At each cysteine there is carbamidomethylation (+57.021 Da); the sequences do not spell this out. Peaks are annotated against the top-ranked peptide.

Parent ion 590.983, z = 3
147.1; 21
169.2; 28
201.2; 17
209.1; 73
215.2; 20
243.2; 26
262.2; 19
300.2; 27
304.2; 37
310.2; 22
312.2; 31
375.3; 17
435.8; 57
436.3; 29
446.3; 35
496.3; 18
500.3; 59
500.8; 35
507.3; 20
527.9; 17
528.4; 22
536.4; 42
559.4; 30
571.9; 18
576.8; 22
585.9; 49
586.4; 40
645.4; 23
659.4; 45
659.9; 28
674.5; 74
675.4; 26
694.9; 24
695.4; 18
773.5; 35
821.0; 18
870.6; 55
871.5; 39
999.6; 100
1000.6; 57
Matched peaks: 147.1 is y1; 999.6 is y8; 500.3 is y8^2; 304.2 is b3; 659.4 is b6; 528.4 is y4-17 or y13^3; 1000.6 is y8 13C
Peptide candidates:
#1 MGDLIEIPLEDRLEK: highly likely, 90%
PTMs: none
Chemical formula: C77H131N19O26S
Calculated mass: 1769.9233 Da
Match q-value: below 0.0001
Observed mass: 1769.927 Da

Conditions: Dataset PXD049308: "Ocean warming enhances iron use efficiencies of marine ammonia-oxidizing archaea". Sample from Nitrosopumilus maritimus SCM1. The protease here was trypsin. The mass spectrometer used for acquisition was Orbitrap Fusion. Fragment tolerance: 0.5 m/z.